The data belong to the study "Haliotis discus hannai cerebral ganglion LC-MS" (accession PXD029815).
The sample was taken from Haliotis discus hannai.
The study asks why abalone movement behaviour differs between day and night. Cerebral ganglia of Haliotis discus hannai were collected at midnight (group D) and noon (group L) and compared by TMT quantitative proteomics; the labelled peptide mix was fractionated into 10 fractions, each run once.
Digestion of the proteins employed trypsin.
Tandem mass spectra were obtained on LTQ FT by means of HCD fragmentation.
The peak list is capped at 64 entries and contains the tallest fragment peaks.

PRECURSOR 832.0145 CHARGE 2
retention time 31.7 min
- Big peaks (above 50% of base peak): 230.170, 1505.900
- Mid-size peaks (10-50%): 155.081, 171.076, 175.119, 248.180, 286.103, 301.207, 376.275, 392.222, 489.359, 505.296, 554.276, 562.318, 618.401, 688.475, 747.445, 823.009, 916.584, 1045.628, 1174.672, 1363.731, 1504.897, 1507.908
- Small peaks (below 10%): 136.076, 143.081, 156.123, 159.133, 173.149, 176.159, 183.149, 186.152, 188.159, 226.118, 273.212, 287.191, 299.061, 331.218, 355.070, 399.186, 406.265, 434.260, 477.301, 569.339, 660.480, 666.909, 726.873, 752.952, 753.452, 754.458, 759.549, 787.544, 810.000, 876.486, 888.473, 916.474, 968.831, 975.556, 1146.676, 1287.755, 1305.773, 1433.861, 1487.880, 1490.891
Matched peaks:
cleaved tag 230.170
b1 331.218
y1 376.275
y2 489.359
y3 618.401
a2 660.480
y7^2 666.909
b2 688.475
y4 747.445
a3 759.549
b3 787.544
p-H2O^2 823.009
y5 876.486
b4 916.584
y6 975.556
b5 1045.628
a6 1146.676
b6 1174.672
b7 1287.755
Proposed sequence: [TMT6plex]-TK[TMT6plex]VEEELK[TMT6plex]
Assignment confidence: 0.99
Mods: a TMT 6/10/11-plex tag on the N-terminus, a TMT 6/10/11-plex tag on K2 and a TMT 6/10/11-plex tag on K8; Chemical formula: C66[13C]12H134N13[15N]3O22; Theoretical neutral mass: 1662.0172 Da; Precursor error: -1.7 ppm; Explained intensity: 38%; Bonds covered: 7 of 7; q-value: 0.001; Protein match: 14-3-3zeta (A0A977THL2); Location: 97-104; Observed mass: 1662.014 Da; Residues the ladder does not order: none